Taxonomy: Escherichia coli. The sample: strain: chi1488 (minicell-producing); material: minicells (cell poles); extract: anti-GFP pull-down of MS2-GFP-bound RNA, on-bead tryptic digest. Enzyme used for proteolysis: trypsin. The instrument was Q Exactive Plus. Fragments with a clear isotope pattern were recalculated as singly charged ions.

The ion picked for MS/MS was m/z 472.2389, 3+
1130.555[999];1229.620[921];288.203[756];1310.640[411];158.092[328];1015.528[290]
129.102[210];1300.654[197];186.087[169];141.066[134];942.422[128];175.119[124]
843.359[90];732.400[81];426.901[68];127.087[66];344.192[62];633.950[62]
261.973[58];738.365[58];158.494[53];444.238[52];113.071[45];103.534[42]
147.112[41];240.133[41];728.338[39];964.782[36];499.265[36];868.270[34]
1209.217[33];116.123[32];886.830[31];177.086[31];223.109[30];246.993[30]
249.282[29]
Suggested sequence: NAVDQQAERDLR
Est. probability: 99%
Not ruled out: -
Modified residues: none
Elemental formula: C56H95N21O22
Calculated monoisotopic mass: 1413.6961 Da
Precursor mass error: -0.8 ppm
Bond coverage: 7 of 11
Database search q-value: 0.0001
Protein's organism: Escherichia coli
Observed mass: 1413.695 Da
Fragment annotation: 1130.555 y9; 1229.620 y10; 288.203 y2; 158.092 a2; 1015.528 y8; 1300.654 y11; 186.087 b2; 175.119 y1; 444.238 y7^2; 499.265 y8-H2O^2